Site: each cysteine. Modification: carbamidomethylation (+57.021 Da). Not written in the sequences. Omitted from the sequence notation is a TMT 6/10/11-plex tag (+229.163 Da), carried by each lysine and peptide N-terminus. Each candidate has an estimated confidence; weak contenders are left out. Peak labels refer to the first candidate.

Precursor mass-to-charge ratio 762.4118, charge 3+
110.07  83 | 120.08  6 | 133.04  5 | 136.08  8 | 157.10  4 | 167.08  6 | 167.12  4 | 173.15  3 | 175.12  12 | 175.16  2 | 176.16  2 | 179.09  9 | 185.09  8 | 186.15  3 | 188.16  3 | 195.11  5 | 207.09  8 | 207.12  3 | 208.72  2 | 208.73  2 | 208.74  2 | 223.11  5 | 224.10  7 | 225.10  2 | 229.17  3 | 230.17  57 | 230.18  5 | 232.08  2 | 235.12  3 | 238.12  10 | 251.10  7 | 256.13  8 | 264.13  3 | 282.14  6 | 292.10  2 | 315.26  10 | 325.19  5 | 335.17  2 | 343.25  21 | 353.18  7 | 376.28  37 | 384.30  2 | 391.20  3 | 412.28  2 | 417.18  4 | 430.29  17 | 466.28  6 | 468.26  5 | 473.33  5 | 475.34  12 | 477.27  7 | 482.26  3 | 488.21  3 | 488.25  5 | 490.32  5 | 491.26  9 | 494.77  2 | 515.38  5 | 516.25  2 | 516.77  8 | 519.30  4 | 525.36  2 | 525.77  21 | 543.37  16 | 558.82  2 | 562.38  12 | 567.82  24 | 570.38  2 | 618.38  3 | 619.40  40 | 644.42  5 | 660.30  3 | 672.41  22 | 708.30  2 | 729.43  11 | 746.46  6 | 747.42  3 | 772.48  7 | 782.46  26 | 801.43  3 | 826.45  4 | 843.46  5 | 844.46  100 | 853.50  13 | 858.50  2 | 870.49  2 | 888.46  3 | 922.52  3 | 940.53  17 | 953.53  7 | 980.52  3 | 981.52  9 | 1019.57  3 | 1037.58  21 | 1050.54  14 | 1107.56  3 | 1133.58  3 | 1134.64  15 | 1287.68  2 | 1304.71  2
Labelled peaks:
| m/z | ion |
|---|---|
| 376.28 | y1 |
| 475.34 | y2 |
| 562.38 | y3 |
| 619.40 | y4 |
| 782.46 | y5 |
| 853.50 | y6 |
| 940.53 | y7 |
| 1037.58 | y8 |
| 519.30 | y8^2 |
| 1134.64 | y9 |
| 567.82 | y9^2 |
| 1304.71 | y11 |
| 343.25 | b1 |
| 430.29 | b2 |
| 543.37 | b3 |
| 672.41 | b4 |
| 729.43 | b5 |
| 844.46 | b6 |
| 981.52 | b7 |
| 491.26 | b7^2 |
| 1050.54 | b8 |
| 525.77 | b8^2 |
| 922.52 | y7-H2O |
| 1019.57 | y8-H2O |
| 558.82 | y9-H2O^2 |
| 1287.68 | y11-NH3 |
| 412.28 | b2-H2O |
| 525.36 | b3-H2O |
| 826.45 | b6-H2O |
| 482.26 | b7-H2O^2 |
| 516.77 | b8-H2O^2 |
| 1133.58 | b9-H2O |
| 315.26 | a1 |
| 515.38 | a3 |
| 644.42 | a4 |
| 953.53 | a7 |
| 157.10 | int PS-CO |
| 167.08 | int PS-H2O |
| 167.12 | int PP-CO |
| 179.09 | int HS[Dehydrated]-CO |
| 185.09 | int PS |
| 195.11 | int PP |
| 207.09 | int HS[Dehydrated] |
| 238.12 | int PSA-H2O |
| 256.13 | int PSA |
| 264.13 | int PPS-H2O |
| 282.14 | int PPS |
| 353.18 | int PPSA |
| 516.25 | int PPSAY |
| 110.07 | imm(H) |
| 136.08 | imm(Y) |
| 230.17 | tag ion |
Peptide candidates: {"LSLEGDHS[Dehydrated]TPPSAYGSVK": "highly likely"}
Modifications: dehydration on S8
Molecular formula: C96[13C]8H163N23[15N]2O32
Calculated mass: 2284.2105 Da
Neutral mass: 2284.214 Da

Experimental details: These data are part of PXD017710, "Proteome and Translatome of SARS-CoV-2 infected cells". The sample was taken from Homo sapiens. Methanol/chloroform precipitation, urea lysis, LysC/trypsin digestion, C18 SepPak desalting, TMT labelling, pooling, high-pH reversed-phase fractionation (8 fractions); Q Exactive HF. Experimental condition: run type: fraction series; material: cells; fraction: 7. Protease used: trypsin. Acquisition: HCD on Q Exactive HF.